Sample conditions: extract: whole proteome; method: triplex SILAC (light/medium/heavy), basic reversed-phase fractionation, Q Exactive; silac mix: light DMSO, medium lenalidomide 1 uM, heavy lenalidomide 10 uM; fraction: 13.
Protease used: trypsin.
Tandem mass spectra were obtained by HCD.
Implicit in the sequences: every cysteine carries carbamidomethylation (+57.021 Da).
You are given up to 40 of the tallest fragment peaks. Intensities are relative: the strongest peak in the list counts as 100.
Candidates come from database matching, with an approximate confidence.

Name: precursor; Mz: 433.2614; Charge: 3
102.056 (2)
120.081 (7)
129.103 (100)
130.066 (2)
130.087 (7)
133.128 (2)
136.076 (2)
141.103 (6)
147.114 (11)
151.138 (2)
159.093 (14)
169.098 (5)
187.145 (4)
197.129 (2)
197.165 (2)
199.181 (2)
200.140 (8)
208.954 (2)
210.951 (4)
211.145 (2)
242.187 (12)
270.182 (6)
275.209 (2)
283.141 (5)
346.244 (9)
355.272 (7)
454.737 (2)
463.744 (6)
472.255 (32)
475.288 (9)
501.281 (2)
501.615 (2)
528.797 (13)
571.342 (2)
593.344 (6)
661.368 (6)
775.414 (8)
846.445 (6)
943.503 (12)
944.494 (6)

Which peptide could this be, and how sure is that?
LKLPANWEAKK
Match probability: 0.99

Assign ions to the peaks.
m/z 147.114: y1
m/z 275.209: y2
m/z 346.244: y3
m/z 475.288: y4
m/z 661.368: y5
m/z 775.414: y6
m/z 846.445: y7
m/z 943.503: y8
m/z 472.255: y8^2
m/z 528.797: y9^2
m/z 242.187: b2
m/z 355.272: b3
m/z 129.103: y1-18
m/z 130.087: y1-17
m/z 463.744: y8-17^2
m/z 141.103: int. PA-28
m/z 169.098: int. PA
m/z 200.140: int. AK
m/z 211.145: int. LP
m/z 283.141: int. PAN
m/z 102.056: imm E
m/z 159.093: imm W

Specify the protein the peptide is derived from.
Pre-mRNA-splicing factor SYF2 (SYF2, O95926), residues 62 to 72.

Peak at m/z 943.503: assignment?
It is y8 at m/z 943.503: the last 8 residues (PANWEAKK), charge 1+.

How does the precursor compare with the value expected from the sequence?
theoretical_mz=433.2591; error=+5.4 ppm.